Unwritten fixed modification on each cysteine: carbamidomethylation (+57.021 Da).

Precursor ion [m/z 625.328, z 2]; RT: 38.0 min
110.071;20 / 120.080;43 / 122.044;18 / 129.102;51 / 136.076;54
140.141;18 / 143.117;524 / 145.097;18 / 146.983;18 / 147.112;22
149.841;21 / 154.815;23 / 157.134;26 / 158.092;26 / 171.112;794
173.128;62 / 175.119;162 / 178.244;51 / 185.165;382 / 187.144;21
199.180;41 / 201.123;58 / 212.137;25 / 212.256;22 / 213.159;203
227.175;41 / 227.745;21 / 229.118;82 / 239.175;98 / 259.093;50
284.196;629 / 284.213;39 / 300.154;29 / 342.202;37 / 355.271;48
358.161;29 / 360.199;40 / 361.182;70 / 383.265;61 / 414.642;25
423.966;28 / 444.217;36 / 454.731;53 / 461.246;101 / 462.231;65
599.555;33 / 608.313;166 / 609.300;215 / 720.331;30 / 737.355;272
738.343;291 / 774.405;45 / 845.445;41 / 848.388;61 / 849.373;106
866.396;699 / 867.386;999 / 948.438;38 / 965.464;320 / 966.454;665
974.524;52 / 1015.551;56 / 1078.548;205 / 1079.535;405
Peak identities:
175.119 → y1
361.182 → y3
462.231 → y4
609.300 → y5
738.343 → y6
867.386 → y7
966.454 → y8
1079.535 → y9
171.112 → b2
284.196 → b3
383.265 → b4
158.092 → y1-NH3
444.217 → y4-H2O
720.331 → y6-H2O
849.373 → y7-H2O
948.438 → y8-H2O
143.117 → a2
355.271 → a4
185.165 → int. VL-CO
201.123 → int. VE-CO
213.159 → int. VL
229.118 → int. VE
259.093 → int. EE
342.202 → int. LVE
358.161 → int. VEE
120.080 → immonium F
Possible identities:
#1 AVLVEEFTGQ[Deamidated]R 0.65
#2 AVLVEEFTGQR with an M+1 precursor 0.20
Neutral mass: 1248.641 Da

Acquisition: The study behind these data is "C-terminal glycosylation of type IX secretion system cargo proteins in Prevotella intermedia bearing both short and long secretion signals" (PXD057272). Source species: Prevotella intermedia ATCC 25611 = DSM 20706. Digestion was done with trypsin. Instrument for these spectra: Orbitrap Fusion Lumos.